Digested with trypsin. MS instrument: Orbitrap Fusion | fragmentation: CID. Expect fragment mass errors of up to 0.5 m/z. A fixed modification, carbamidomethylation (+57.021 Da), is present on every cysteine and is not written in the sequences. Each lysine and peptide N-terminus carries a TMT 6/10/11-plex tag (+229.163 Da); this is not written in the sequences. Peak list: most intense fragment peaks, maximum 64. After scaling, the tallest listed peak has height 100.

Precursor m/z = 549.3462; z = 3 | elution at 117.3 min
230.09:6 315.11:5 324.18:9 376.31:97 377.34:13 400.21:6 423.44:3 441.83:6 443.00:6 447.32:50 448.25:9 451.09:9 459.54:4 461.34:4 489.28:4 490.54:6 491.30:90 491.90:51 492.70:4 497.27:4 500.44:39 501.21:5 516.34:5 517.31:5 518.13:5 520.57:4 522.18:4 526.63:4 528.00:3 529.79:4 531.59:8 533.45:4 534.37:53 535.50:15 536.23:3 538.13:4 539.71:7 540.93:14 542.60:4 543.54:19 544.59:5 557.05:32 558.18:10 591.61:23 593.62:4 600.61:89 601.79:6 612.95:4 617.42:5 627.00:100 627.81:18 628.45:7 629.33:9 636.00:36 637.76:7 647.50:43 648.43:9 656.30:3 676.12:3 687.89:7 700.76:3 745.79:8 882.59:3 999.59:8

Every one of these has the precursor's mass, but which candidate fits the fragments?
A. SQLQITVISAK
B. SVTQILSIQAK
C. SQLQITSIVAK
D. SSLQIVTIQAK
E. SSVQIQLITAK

A fits best. Matches among the b and y ions: 9 for A, 4 for B, 5 for C, 4 for D and 2 for E.

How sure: 99%
Assigned peaks:
y_1 376.31
y_2 447.32
y_3 534.37
y_4 647.50
y_4^2+ 324.18
b_6^2+ 451.09
b_7 999.59
b_7^2+ 500.44
b_8^2+ 557.05
b_9^2+ 600.61
b_10^2+ 636.00
y_3-H2O 516.34
b_6-H2O 882.59
b_7-H2O^2+ 491.30
b_9-H2O^2+ 591.61
b_10-H2O^2+ 627.00
precursor-H2O^3+ 543.54
y_1 isotope 377.34
y_2 isotope 448.25
y_3 isotope 535.50
y_4 isotope 648.43